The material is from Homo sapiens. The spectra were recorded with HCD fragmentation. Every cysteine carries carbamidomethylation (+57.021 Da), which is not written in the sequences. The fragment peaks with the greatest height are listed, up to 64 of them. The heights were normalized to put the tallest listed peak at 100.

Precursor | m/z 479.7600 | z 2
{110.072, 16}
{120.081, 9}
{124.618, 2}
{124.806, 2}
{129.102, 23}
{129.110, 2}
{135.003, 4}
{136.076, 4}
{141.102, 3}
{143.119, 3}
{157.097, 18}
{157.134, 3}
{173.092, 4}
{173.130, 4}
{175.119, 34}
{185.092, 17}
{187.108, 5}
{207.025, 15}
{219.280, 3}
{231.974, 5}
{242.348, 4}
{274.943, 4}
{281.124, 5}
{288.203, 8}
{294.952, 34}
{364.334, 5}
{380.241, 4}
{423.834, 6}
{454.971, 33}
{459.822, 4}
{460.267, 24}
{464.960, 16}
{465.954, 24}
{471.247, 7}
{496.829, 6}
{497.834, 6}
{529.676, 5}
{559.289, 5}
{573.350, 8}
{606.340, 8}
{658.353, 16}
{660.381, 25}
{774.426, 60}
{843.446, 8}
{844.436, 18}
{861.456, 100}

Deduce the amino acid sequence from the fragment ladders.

A precursor at m/z 479.7600 with charge 2+ means a neutral mass of 957.505 Da.

With water plus a proton (19.018) as the starting point, the y ladder from the C-terminus reads:
y1 175.119: +156.101 = R
y3 460.267: +285.148 = perhaps E + R, or V + W (order unknown)
y4 573.350: +113.083 = L/I
y5 660.381: +87.031 = S
y6 774.426: +114.045 = N
y7 861.456: +87.030 = S
Remaining mass between the last y ion and MH+: 97.06 = P

Combined: PSNSL<gap 285.148>R. These steps give only the mass of each gap. I and L are not distinguished.

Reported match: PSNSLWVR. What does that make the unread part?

Gap 285.148 -> WV (285.148)
Its calculated mass is 957.503 Da, and the precursor gives 957.505.

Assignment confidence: 99%
Annotation: {"175.119": "y1", "460.267": "y3", "573.350": "y4", "660.381": "y5", "774.426": "y6", "861.456": "y7", "185.092": "b2", "843.446": "y7-H2O", "844.436": "y7-NH3", "281.124": "b3-H2O", "157.097": "a2", "471.247": "precursor-NH3^2"}